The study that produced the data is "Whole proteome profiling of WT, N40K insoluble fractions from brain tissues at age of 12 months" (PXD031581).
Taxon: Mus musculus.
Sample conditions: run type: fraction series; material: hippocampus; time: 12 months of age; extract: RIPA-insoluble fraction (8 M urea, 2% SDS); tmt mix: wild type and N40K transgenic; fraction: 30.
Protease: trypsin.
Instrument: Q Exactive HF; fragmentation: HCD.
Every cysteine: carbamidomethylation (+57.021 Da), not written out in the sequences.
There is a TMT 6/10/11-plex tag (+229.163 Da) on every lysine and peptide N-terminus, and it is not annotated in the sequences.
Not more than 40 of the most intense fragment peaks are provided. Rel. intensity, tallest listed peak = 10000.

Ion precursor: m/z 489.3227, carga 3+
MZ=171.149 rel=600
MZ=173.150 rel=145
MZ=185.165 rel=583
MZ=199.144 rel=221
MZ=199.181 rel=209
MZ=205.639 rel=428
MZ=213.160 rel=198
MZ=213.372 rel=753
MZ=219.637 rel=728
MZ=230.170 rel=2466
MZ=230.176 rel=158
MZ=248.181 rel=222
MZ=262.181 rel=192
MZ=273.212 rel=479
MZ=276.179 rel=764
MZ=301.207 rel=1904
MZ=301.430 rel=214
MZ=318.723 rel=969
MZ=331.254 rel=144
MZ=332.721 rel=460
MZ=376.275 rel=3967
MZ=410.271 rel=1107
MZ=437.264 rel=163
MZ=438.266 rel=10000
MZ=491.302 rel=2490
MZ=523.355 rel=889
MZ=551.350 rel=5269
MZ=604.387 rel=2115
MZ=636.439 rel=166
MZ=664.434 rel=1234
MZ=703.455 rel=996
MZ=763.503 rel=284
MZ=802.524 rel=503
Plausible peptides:
#1 AHLIVVLDK: confident, 99%
PTMs: only the fixed ones; Precursor neutral mass: 1464.946 Da; Order not fixed by the main ion series: none
Assignments: 438.266 b_2; 551.350 b_3; 376.275 y_1; 491.302 y_2; 230.170 tag ion; 604.387 y_3; 301.207 b_1; 664.434 b_4; 410.271 a_2; 703.455 y_4; 523.355 a_3; 276.179 b_3++; 219.637 b_2++; 171.149 VV-CO internal; 185.165 IV-CO internal; 802.524 y_5; 273.212 a_1; 332.721 b_4++; 763.503 b_5; 199.144 VV internal; 213.160 IV internal; 636.439 a_4